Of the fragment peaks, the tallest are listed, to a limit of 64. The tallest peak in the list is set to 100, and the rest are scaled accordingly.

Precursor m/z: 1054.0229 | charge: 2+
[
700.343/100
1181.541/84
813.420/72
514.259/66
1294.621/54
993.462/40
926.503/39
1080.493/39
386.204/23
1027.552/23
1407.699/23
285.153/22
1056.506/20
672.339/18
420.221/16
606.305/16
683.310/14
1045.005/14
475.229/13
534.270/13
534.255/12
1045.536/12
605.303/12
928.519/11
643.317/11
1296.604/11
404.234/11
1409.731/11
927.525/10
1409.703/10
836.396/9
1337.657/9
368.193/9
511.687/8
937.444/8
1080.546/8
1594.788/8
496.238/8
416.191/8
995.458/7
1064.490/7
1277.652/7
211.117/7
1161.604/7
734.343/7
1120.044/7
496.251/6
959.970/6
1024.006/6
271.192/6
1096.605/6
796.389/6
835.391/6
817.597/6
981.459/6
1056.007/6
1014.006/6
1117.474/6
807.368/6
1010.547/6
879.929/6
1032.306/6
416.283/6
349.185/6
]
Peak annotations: none
Plausible peptides: no confident match
Observed mass: 2106.031 Da

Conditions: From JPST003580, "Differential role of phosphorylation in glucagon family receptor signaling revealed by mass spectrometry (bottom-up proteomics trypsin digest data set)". Material from Homo sapiens was analysed. Digestion enzyme: trypsin.